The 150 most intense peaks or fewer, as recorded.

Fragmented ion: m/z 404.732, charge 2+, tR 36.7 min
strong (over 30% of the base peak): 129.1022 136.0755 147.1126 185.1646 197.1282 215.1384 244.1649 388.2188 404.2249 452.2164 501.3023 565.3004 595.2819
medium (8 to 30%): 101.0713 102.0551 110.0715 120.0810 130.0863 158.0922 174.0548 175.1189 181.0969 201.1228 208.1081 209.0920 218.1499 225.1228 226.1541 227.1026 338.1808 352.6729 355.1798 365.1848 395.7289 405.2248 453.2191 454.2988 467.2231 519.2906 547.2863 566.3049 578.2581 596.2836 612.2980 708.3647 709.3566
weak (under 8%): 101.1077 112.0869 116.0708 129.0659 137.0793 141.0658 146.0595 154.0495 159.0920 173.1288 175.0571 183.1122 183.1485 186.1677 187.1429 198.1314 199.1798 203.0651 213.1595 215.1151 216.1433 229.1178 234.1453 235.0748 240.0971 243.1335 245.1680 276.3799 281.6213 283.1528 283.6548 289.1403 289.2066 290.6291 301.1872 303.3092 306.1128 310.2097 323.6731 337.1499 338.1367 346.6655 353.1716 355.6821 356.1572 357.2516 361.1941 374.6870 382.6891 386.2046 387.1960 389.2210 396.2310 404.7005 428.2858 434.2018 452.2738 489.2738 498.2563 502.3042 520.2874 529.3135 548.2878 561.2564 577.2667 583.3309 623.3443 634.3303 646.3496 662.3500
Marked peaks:
- 147.1126: y1+
- 244.1649: y2+
- 357.2516: y3+
- 454.2988: y4+
- 452.2164: b4+
- 565.3004: b5+
- 662.3500: b6+
- 129.1022: y1-H2O+
- 130.0863: y1-NH3+
- 226.1541: y2-H2O+
- 208.1081: b2-H2O+
- 209.0920: b2-NH3+
- 337.1499: b3-H2O+
- 338.1367: b3-NH3+
- 434.2018: b4-H2O+
- 547.2863: b5-H2O+
- 101.0713: a1+
- 395.7289: precursor-H2O++
- 101.1077: K immonium
- 102.0551: E immonium
- 245.1680: y2+ isotope
- 396.2310: precursor-H2O++ isotope
- 453.2191: b4+ isotope
- 548.2878: b5-H2O+ isotope
- 566.3049: b5+ isotope
Peptide: QPEPLPK
Confidence: strong, 90%
Calculated mass: 807.4491 Da
Intensity explained: 34%
Bonds covered: 4 of 6
Neutral mass: 807.449 Da
Order not shown by the fragments: Q1-E3

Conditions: The proteins had been digested by trypsin. MS/MS fragmentation: HCD.